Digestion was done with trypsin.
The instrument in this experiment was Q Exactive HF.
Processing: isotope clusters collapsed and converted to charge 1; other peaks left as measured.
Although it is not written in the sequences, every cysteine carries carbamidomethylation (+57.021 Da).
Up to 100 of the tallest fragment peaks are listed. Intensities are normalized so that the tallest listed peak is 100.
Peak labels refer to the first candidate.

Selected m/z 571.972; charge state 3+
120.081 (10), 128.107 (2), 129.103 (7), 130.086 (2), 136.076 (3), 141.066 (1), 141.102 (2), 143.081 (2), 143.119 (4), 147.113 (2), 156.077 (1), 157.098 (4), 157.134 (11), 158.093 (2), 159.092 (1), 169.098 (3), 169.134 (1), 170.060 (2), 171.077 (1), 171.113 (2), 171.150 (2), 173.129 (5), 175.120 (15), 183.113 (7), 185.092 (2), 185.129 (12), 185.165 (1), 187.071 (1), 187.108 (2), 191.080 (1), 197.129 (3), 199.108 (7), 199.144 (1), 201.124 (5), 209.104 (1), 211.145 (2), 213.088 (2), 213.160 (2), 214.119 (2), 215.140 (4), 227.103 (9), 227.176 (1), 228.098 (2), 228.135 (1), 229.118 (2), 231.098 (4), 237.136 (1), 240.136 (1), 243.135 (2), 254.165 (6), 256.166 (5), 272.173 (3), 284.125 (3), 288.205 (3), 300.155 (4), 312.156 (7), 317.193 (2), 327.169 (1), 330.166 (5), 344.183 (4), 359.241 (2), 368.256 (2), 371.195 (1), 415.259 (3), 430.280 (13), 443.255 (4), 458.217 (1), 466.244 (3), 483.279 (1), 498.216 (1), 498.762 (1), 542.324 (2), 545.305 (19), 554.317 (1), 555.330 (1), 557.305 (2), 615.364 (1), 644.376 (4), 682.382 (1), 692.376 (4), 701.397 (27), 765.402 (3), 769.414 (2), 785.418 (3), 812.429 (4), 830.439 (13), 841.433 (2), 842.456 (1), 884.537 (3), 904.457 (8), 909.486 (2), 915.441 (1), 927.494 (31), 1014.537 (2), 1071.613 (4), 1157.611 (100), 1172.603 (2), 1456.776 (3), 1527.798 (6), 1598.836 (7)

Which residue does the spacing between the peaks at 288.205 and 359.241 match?
They sit 71.036 apart, and that matches alanine (A) (residue mass 71.037).

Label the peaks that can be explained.
y1 at 175.120 | y2 at 288.205 | y3 at 359.241 | y4 at 430.280 | y5 at 545.305 | y6 at 644.376 | y7 at 701.397 | y8 at 830.439 | y9 at 927.494 | y10 at 1014.537 | y12 at 1172.603 | b2 at 201.124 | b3 at 330.166 | b4 at 443.255 | b5 at 542.324 | y1-NH3 at 158.093 | y8-H2O at 812.429 | y9-H2O at 909.486 | y10-H2O^2+ at 498.762 | b2-H2O at 183.113 | b3-H2O at 312.156 | b7-H2O at 682.382 | b8-H2O at 769.414 | a2 at 173.129 | a4 at 415.259 | int(AAI) at 256.166 | int(PEG) at 284.125 | int(TEI) at 344.183 | int(DAAI) at 371.195

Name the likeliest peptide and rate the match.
{"VTEIVGTSPEGVDAAIR": "very strong"}

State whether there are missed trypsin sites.
No site was missed.

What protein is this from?
Dodecin family protein (SRIMR7_05210, A0ABY3YV47), residues 8 to 24.